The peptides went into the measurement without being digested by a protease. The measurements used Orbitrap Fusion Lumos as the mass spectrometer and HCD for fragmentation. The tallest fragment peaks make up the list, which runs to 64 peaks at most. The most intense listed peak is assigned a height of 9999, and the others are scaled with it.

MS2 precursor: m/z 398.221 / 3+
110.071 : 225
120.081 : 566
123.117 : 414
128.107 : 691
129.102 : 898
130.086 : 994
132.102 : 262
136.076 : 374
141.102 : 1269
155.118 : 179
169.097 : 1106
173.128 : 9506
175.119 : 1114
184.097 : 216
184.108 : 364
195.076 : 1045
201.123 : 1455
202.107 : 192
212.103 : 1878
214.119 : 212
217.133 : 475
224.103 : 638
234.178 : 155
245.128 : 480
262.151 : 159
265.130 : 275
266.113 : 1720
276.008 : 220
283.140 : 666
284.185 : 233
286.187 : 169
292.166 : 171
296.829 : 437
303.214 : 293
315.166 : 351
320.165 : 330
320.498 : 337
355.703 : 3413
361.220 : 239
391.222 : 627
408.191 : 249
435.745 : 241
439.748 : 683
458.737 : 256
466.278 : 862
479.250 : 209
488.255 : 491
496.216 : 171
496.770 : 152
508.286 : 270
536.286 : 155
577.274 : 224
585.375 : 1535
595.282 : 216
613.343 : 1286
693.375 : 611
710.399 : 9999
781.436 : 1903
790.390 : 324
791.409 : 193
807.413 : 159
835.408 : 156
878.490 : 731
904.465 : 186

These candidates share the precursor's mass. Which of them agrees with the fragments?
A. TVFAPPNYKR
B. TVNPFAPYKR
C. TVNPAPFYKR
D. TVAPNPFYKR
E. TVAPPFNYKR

Chosen: C (TVNPAPFYKR). Matched b and y ions stand at 6 for A, 10 for B, 13 for C, 8 for D and 6 for E.

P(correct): 99%
Explained peaks: 120.081 imm F; 136.076 imm Y; 141.102 internal PA-CO; 169.097 internal PA; 173.128 a2; 175.119 y1; 184.108 internal NP-CO; 201.123 b2; 212.103 internal NP; 214.119 internal VN; 217.133 internal PF-CO; 245.128 internal PF; 283.140 internal NPA; 286.187 y2-NH3; 292.166 internal YK; 303.214 y2; 315.166 b3; 355.703 y5^2; 391.222 y6^2; 408.191 internal PFY; 439.748 y7^2; 466.278 y3; 488.255 y8-NH3^2; 496.770 y8^2; 536.286 internal PFYK; 613.343 y4; 693.375 y5-NH3; 710.399 y5; 781.436 y6; 878.490 y7